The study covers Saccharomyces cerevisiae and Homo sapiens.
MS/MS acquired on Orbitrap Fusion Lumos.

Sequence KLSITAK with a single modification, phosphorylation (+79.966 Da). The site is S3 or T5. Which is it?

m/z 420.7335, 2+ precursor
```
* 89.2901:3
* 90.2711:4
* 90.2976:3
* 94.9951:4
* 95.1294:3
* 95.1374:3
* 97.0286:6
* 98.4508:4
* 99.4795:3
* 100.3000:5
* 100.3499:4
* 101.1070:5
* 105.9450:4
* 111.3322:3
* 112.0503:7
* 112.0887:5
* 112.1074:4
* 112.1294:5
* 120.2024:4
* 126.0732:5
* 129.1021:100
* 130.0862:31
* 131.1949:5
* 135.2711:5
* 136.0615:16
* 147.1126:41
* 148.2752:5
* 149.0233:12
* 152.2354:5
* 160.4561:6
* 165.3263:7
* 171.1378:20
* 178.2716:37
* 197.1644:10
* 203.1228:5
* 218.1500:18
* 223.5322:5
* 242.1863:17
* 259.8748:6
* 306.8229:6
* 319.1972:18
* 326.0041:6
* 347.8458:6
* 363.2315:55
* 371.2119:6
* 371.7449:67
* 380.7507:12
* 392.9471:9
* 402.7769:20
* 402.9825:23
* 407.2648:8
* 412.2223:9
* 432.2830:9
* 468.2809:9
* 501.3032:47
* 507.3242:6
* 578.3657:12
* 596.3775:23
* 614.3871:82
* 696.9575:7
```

With the modification on S3 there is a fit to y3 at 319.1972 and y4 at 432.2830; with it on T5 there is not. The position is S3, as in KLS[Phospho]ITAK.

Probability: 0.99
Ions assigned:
- a1, 101.11
- y1-H2O, 129.10
- y1-NH3, 130.09
- y1, 147.11
- y2, 218.15
- b2, 242.19
- y3, 319.20
- precursor-H3PO4 2+, 371.74
- precursor-NH3 2+, 412.22
- y4, 432.28
- y5-H3PO4, 501.30
- b6-H3PO4, 596.38
- y6-H3PO4, 614.39